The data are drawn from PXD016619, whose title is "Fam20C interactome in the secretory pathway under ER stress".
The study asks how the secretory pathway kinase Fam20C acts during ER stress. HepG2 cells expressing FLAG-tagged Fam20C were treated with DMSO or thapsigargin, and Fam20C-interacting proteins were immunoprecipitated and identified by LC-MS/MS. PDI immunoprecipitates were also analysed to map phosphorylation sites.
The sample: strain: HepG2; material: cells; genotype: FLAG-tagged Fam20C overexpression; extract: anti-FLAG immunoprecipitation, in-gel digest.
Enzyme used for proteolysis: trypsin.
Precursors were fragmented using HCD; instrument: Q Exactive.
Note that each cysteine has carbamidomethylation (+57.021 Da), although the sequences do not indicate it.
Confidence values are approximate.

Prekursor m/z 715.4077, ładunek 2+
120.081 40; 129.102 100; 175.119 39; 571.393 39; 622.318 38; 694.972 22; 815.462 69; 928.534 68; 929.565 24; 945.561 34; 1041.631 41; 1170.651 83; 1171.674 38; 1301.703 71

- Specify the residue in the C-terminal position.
  R = arginine.

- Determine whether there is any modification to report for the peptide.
  No modifications to list.

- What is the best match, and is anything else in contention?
  1. KMELLEDALVLR - very strong

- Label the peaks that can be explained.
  {"y1": 175.12, "y5": 571.39, "y7": 815.46, "y9": 1041.63, "y11": 1301.70}